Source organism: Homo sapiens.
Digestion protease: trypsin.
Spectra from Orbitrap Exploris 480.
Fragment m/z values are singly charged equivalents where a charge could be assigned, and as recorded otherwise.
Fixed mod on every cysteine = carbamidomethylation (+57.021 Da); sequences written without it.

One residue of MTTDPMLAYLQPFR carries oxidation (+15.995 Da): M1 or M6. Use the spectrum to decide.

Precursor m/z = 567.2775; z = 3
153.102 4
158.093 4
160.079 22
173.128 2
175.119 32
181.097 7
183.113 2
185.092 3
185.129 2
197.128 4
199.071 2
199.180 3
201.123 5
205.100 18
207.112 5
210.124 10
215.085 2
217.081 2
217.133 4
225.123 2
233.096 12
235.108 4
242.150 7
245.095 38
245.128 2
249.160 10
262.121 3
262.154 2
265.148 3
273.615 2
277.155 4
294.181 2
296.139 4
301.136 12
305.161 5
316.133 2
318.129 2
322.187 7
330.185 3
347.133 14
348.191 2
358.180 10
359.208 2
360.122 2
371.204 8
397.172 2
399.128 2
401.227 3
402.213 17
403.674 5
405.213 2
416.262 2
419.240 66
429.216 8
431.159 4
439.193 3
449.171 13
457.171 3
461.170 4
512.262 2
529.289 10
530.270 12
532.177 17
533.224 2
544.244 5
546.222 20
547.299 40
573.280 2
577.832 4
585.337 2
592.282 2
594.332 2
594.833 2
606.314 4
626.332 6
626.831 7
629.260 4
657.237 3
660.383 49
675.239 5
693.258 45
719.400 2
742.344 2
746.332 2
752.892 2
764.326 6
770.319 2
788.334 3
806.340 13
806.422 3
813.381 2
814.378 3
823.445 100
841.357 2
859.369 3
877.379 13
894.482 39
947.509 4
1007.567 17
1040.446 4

Site = M6; peptide = MTTDPM(+15.99)LAYLQPFR. M6 accounts for b2 at 233.096, b4 at 449.171 and b5 at 546.222, which M1 cannot do.

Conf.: high, 99%
Matched peaks: 823.445: y6, 419.240: y3, 660.383: y5, 693.258: b6, 547.299: y4, 894.482: y7, 245.095: int. PM(+15.99), 175.119: y1, 546.222: b5, 205.100: a2, 402.213: y3-NH3, 1007.567: y8, 806.340: b7, 449.171: b4, 877.379: b8, 233.096: b2, 530.270: y4-NH3, 249.160: int. YL-CO, 358.180: int. PM(+15.99)L, 529.289: y4-H2O, 210.124: y3++, 429.216: int. PM(+15.99)LA, 322.187: y2, 242.150: int. LQ, 626.831: y10++ 13C, 626.332: y10++, 207.112: int. AY-CO, 305.161: y2-NH3, 1040.446: b9, 235.108: int. AY, 158.093: y1-NH3, 431.159: b4-H2O, 277.155: int. YL, 629.260: b6-CH4SO, 461.170: int. TDPM(+15.99), 217.133: int. PF-CO, 788.334: b7-H2O, 859.369: b8-H2O, 401.227: y3-H2O, 806.422: y6-NH3, 316.133: b3-H2O, 360.122: int. DPM(+15.99), 594.833: y10-CH4SO++ 13C, 348.191: int. LAY, 405.213: int. YLQ, 185.129: int. LA, 592.282: int. PM(+15.99)LAY, 318.129: int. TTD, 594.332: y10-CH4SO++, 813.381: b8-CH4SO, 199.071: int. TD-H2O, 217.081: int. TD, 245.128: int. PF, 742.344: b7-CH4SO, 215.085: b2-H2O